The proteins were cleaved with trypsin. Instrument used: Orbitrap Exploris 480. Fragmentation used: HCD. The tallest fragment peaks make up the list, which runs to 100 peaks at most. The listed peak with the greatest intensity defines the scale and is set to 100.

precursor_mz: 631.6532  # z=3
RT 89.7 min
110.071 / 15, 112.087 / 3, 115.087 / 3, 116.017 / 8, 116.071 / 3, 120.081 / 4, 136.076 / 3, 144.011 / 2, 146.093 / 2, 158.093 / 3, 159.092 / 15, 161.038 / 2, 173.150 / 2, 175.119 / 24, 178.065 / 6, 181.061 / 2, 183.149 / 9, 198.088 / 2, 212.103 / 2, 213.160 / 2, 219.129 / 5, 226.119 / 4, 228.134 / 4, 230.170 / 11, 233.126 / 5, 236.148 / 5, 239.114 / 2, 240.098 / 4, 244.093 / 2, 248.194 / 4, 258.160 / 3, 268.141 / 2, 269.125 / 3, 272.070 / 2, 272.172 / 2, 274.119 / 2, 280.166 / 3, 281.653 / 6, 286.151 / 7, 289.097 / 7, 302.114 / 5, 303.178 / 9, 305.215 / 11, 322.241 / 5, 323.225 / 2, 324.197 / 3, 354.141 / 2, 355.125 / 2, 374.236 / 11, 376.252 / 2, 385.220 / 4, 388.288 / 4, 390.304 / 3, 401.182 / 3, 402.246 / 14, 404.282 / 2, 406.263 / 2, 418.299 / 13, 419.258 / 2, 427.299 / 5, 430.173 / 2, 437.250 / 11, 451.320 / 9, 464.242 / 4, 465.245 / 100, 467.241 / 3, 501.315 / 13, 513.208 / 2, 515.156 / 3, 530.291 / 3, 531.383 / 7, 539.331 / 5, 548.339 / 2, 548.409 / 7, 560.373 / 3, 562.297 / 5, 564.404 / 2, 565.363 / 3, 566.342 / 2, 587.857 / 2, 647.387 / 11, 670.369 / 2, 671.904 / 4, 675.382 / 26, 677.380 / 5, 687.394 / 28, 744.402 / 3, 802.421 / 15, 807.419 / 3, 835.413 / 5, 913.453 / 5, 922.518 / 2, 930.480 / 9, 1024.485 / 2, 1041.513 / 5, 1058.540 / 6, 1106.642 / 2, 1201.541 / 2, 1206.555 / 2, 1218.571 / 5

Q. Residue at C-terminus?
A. Arginine, written R.

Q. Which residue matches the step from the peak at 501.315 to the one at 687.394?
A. gap=186.079; residue=tryptophan (W); residue mass=186.079

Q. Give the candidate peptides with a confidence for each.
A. [+304.2071]-C[+57.0215]PLC[+57.0215]QQDWVVQR, almost certain

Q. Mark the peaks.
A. 112.09 (R-NH3 immonium), 158.09 (y1-NH3), 159.09 (W immonium), 175.12 (y1), 228.13 (VQ internal), 244.09 (QD internal), 274.12 (DW-CO internal), 286.15 (y2-NH3), 289.10 (C[+57.0215]Q internal), 302.11 (DW internal), 303.18 (y2), 305.22 (whole tag), 385.22 (y3-NH3), 401.18 (DWV internal), 402.25 (y3), 430.17 (QDW internal), 437.25 (a1), 465.25 (b1), 501.32 (y4), 562.30 (b2), 647.39 (a3), 670.37 (y5-NH3), 675.38 (b3), 687.39 (y5), 802.42 (y6), 807.42 (a4), 835.41 (b4), 913.45 (y7-NH3), 930.48 (y7), 1041.51 (y8-NH3), 1058.54 (y8), 1201.54 (y9-NH3), 1206.56 (b7), 1218.57 (y9)